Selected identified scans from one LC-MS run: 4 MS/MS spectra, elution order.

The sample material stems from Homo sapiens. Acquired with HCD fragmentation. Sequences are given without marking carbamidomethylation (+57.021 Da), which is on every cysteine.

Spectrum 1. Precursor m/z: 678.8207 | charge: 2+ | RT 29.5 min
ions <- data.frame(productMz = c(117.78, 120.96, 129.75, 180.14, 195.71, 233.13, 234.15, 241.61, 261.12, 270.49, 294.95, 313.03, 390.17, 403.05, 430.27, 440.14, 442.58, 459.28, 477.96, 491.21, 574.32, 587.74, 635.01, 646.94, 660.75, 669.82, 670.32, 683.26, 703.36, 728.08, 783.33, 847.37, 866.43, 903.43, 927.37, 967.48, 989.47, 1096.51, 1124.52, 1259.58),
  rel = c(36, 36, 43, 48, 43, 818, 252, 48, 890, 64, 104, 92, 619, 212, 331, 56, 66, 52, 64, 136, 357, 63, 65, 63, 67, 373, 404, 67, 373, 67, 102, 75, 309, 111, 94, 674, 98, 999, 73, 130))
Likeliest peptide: PYETYEGSPVSK (0.99)
Calculated monoisotopic mass: 1355.6245 Da
Backbone bonds with an ion: 8 of 11
Protein's organism: Homo sapiens
Neutral mass: 1355.627 Da
Annotated peaks:
a2: 233.13
y2: 234.15
b2: 261.12
b3: 390.17
y4: 430.27
b4: 491.21
y6: 574.32
parent-H2O++: 669.82
parent-NH3++: 670.32
y7: 703.36
b6: 783.33
y8: 866.43
b8: 927.37
y9: 967.48
y10: 1096.51
y11: 1259.58

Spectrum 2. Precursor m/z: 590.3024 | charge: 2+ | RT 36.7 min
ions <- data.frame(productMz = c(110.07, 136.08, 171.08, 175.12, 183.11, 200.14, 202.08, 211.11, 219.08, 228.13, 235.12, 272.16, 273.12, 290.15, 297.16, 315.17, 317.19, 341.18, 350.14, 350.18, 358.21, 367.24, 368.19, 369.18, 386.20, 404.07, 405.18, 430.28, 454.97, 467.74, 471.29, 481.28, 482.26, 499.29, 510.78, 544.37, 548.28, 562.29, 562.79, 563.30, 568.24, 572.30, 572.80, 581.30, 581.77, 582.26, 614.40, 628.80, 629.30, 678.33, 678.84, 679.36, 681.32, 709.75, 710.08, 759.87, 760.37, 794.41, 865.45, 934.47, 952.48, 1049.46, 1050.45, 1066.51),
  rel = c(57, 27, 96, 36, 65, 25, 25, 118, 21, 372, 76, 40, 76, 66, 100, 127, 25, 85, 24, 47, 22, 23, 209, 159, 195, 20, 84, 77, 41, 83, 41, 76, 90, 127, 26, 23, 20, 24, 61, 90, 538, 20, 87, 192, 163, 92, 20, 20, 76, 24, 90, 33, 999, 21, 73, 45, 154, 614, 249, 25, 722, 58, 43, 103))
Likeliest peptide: LNSAIIYDRD (0.99)
Calculated monoisotopic mass: 1178.5932 Da
Backbone bonds with an ion: 7 of 9
Protein's organism: Homo sapiens
Neutral mass: 1178.590 Da
Annotated peaks:
Imm-Y: 136.08
a2: 200.14
NS internal: 202.08
b2-NH3: 211.11
b2: 228.13
SAI internal: 272.16
y2-NH3: 273.12
y2: 290.15
b3-H2O: 297.16
b3: 315.17
a4: 358.21
b4-H2O: 368.19
b4-NH3: 369.18
b4: 386.20
y8-H2O++: 467.74
b5-H2O: 481.28
b5-NH3: 482.26
b5: 499.29
IYDR internal: 548.28
y4: 568.24
parent-H2O++: 581.30
y5: 681.32
y6: 794.41
y7: 865.45
y8-H2O: 934.47
y8: 952.48
y9: 1066.51

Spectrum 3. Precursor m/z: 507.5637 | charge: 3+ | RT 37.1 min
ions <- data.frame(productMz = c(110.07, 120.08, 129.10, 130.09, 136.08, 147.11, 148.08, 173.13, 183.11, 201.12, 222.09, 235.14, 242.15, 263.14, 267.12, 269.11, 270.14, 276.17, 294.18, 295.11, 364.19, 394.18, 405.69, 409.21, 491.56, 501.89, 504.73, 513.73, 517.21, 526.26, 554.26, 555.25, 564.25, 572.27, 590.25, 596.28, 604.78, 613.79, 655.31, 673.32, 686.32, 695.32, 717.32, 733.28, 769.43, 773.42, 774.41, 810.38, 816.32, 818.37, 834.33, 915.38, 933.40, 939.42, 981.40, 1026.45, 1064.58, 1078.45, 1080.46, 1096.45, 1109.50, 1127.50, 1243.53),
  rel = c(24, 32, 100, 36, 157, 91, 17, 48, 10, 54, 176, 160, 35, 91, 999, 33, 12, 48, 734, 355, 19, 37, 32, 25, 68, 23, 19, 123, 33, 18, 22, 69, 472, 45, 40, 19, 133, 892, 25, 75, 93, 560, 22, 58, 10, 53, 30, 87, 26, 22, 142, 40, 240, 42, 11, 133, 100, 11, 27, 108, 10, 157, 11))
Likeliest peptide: MYVTSEHTYDFK (0.99)
Calculated monoisotopic mass: 1519.6653 Da
Backbone bonds with an ion: 11 of 11
Protein's organism: Homo sapiens
Neutral mass: 1519.669 Da
Annotated peaks:
Imm-H: 110.07
Imm-F: 120.08
y1-H2O: 129.10
y1-NH3: 130.09
Imm-Y: 136.08
y1: 147.11
VT-CO internal: 173.13
VT-H2O internal: 183.11
VT internal: 201.12
YV-CO internal: 235.14
YV internal: 263.14
a2: 267.12
y2-H2O: 276.17
y2: 294.18
b2: 295.11
YVT internal: 364.19
b3: 394.18
y6++: 405.69
y3: 409.21
parent-NH3+++: 501.89
y8-H2O++: 504.73
y8++: 513.73
HTYD internal: 517.21
y4-H2O: 554.26
y4-NH3: 555.25
y9++: 564.25
y4: 572.27
y10-H2O++: 604.78
y10++: 613.79
y5-H2O: 655.31
y5: 673.32
y11-H2O++: 686.32
y11++: 695.32
y6: 810.38
y7: 939.42
y8: 1026.45
y9-H2O: 1109.50
y9: 1127.50

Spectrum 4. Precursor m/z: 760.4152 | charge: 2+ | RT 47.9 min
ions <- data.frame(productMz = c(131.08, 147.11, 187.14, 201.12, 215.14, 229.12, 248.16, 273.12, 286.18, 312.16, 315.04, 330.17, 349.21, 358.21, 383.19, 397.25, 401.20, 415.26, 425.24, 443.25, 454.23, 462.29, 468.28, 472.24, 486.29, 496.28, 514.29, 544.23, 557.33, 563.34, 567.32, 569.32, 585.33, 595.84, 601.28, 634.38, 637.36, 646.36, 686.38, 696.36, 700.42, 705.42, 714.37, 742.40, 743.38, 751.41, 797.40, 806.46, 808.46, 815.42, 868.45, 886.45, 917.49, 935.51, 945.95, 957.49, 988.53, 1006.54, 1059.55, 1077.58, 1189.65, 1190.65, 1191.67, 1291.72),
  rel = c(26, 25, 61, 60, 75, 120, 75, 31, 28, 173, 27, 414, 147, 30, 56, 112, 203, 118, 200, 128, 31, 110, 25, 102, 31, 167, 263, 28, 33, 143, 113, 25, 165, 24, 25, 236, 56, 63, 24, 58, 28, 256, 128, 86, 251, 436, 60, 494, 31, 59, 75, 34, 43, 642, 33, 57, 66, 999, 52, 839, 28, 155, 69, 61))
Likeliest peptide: LDTLAAETAATLTTK (0.98)
Calculated monoisotopic mass: 1518.8141 Da
Backbone bonds with an ion: 13 of 14
Protein's organism: Homo sapiens
Neutral mass: 1518.816 Da
Annotated peaks:
y1: 147.11
TL-CO internal: 187.14
a2: 201.12
TL internal: 215.14
b2: 229.12
y2: 248.16
TLA internal: 286.18
b3-H2O: 312.16
b3: 330.17
y3: 349.21
DTLA internal: 401.20
a4: 415.26
b4-H2O: 425.24
b4: 443.25
y4: 462.29
a5: 486.29
b5-H2O: 496.28
b5: 514.29
a6: 557.33
y5: 563.34
b6-H2O: 567.32
b6: 585.33
y12++: 595.84
y6: 634.38
y13-H2O++: 637.36
y13++: 646.36
a7: 686.38
b7-H2O: 696.36
y7: 705.42
b7: 714.37
parent-H2O++: 751.41
b8-H2O: 797.40
y8: 806.46
b8: 815.42
b9-H2O: 868.45
b9: 886.45
y9: 935.51
b10: 957.49
y10-H2O: 988.53
y10: 1006.54
y11: 1077.58
y12: 1190.65
y13: 1291.72